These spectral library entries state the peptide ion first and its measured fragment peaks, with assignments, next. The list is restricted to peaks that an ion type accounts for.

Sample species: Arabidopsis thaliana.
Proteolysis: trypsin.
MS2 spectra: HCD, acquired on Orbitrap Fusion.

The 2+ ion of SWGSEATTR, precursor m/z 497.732
mz[159.0916] = 46 immonium W, mz[175.1189] = 41 y1, mz[246.1235] = 501 a2, mz[259.1394] = 18 y2-NH3, mz[274.1186] = 176 b2, mz[276.1664] = 16 y2, mz[331.1399] = 18 b3, mz[360.1874] = 15 y3-NH3, mz[377.2147] = 31 y3, mz[445.7034] = 34 y8-NH3^2
mz[448.2510] = 104 y4, mz[559.2837] = 12 y5-H2O, mz[577.2932] = 63 y5, mz[664.3252] = 115 y6, mz[703.3351] = 63 y7-H2O, mz[704.3211] = 20 y7-NH3, mz[721.3461] = 999 y7
Posterior probability: 0.99

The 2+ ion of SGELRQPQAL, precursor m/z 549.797
mz[86.0974] = 999 immonium L/I, mz[101.0722] = 111 immonium Q, mz[102.0560] = 100 immonium E, mz[117.0675] = 98 a2, mz[132.1036] = 275 y1, mz[145.0628] = 151 b2, mz[203.1422] = 298 y2, mz[226.1223] = 209 int QP, mz[274.1083] = 198 b3, mz[336.1821] = 123 b6^2
mz[384.7100] = 125 b7^2, mz[428.2571] = 101 y4, mz[448.7408] = 267 b8^2, mz[475.7426] = 80 b9-NH3^2, mz[484.2599] = 149 b9^2, mz[543.2989] = 212 b5, mz[643.3599] = 94 a6, mz[671.3600] = 578 b6, mz[712.4216] = 165 y6, mz[825.5108] = 131 y7
mz[868.4791] = 111 a8, mz[896.4713] = 429 b8, mz[967.5116] = 171 b9
Posterior probability: 0.99

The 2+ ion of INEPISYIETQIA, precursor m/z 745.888
mz[102.0544] = 195 immonium E, mz[136.0749] = 179 immonium Y, mz[203.1390] = 489 y2, mz[228.1344] = 738 b2, mz[313.1856] = 229 y3-H2O, mz[341.1460] = 646 int NEP, mz[357.1789] = 544 b3, mz[359.1577] = 277 int ETQ, mz[437.2053] = 261 b4-NH3, mz[454.2289] = 555 b4
mz[461.2404] = 325 int PISY, mz[567.3160] = 427 b5, mz[654.3352] = 250 b6, mz[703.3644] = 372 int PISYIE, mz[800.3762] = 310 b7-NH3, mz[817.4139] = 999 b7, mz[930.5046] = 262 b8, mz[1059.5406] = 413 b9
Posterior probability: 0.99